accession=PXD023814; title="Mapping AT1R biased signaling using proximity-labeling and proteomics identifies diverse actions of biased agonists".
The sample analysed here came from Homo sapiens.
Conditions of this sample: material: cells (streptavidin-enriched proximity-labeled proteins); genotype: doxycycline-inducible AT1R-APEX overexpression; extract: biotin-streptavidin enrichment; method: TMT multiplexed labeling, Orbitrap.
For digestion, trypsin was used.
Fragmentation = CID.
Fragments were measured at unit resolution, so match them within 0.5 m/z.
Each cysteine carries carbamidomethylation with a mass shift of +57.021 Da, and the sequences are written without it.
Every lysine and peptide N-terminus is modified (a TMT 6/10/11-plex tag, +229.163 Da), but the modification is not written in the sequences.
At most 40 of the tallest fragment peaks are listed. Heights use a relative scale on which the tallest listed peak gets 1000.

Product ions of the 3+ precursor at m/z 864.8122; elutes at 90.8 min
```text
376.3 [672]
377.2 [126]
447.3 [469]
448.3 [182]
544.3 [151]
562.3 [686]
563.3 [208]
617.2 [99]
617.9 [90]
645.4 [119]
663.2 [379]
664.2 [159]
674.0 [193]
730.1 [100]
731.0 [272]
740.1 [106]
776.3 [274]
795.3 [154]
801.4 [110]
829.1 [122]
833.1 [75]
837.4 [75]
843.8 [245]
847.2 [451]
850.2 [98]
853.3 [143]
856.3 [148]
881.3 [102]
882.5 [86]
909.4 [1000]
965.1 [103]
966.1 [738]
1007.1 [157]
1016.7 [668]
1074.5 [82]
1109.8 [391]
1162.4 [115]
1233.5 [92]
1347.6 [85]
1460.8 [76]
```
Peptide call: SYGSQEPLAALLEEVITDAK
Chance of being right: 0.90
PTMs: only the fixed ones | Calculated mass: 2591.4100 Da | Precursor error: +1.8 ppm | Share of listed intensity explained: 59% | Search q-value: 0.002 | Protein: DEP domain-containing protein 1B (DEPDC1B, Q8WUY9) | Location: 445-464 | Organism: Homo sapiens | Measured neutral mass: 2591.415 Da
Annotation: 376.3 y1, 377.2 y1 13C, 447.3 y2, 448.3 y2 13C, 544.3 y3-H2O, 562.3 y3, 563.3 y3 13C, 617.2 b10++, 645.4 y4-H2O, 663.2 y4, 664.2 y4 13C, 674.0 b11++, 776.3 y5, 795.3 b13++, 853.3 a6, 856.3 y14++, 881.3 b6, 909.4 b15++, 1007.1 b17-H2O++, 1074.5 b8-NH3, 1162.4 b9, 1233.5 b10